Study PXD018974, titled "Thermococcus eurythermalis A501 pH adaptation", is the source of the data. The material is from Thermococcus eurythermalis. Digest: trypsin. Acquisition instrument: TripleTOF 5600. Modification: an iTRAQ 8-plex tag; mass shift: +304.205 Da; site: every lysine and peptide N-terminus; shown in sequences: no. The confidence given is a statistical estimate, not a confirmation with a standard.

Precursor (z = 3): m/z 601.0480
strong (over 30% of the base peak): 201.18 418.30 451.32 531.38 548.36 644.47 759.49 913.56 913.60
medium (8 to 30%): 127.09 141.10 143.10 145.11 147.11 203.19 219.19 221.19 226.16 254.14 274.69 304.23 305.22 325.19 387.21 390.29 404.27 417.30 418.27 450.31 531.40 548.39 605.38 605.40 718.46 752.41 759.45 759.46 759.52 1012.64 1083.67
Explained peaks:
451.32 y1+
226.16 y1++
548.36 y2+
274.69 y2++
605.40 y3+
718.46 y4+
418.30 b1+
531.38 b2+
644.47 b3+
759.49 b4+
913.56 b6+
1012.64 b7+
1083.67 b8+
390.29 a1+
325.19 internal PGVA
Candidate: IIIDPGVALGPK
Confidence: near certain
Modified residues: only the fixed ones; Explained intensity: 59%; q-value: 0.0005; Species: Thermococcus eurythermalis; Measured neutral mass: 1800.122 Da